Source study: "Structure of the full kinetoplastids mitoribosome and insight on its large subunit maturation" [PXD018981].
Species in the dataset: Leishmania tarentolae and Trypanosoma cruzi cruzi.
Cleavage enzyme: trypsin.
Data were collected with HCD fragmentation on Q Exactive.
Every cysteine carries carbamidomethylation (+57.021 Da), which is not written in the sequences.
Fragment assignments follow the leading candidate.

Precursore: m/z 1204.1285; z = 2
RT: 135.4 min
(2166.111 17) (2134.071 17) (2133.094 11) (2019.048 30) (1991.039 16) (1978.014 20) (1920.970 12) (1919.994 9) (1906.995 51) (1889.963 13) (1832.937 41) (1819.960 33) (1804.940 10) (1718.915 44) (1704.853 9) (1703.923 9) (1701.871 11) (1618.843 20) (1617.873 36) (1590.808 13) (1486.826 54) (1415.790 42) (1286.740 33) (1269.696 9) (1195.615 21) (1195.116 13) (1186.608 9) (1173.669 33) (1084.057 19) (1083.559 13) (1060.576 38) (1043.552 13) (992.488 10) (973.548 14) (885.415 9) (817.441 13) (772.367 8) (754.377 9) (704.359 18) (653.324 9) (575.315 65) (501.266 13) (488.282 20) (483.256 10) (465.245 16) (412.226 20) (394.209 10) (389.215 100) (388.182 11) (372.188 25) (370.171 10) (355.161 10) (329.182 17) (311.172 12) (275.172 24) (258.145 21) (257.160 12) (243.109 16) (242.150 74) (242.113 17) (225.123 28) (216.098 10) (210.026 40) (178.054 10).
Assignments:
216.098 → QS internal
225.123 → b_2-NH3
242.150 → b_2
243.109 → NQ internal
257.160 → y_2-H2O
258.145 → y_2-NH3
275.172 → y_2
311.172 → b_3-H2O
329.182 → b_3
372.188 → y_3-NH3
388.182 → QSTA internal
389.215 → y_3
412.226 → b_4-H2O
483.256 → b_5-H2O
488.282 → y_4
501.266 → b_5
575.315 → y_5
704.359 → y_6
817.441 → y_7
973.548 → y_8
1043.552 → y_9-NH3
1060.576 → y_9
1083.559 → y_20++
1084.057 → y_20++ isotope
1173.669 → y_10
1195.116 → precursor-H2O++
1195.615 → precursor-NH3++
1286.740 → y_11
1415.790 → y_12
1486.826 → y_13
1590.808 → b_15
1617.873 → y_14
1701.871 → y_15-NH3
1703.923 → b_16
1718.915 → y_15
1804.940 → a_17
1819.960 → y_16
1832.937 → b_17
1889.963 → y_17-NH3
1906.995 → y_17
1919.994 → b_18
1978.014 → y_18
1991.039 → a_19
2019.048 → b_19
2133.094 → b_20
2166.111 → y_20
ID: LQSTASTTMAELLSRLESVNQK
How sure: very strong, 99%
Modifications: none
Molecular formula: C100H175N29O37S
Calculated mass: 2406.2424 Da
Intensity explained: 83%
Source protein: Uncharacterized protein (LtaPh_3549900, A0A640KU21)
Position in protein: 559-580
Neutral mass: 2406.242 Da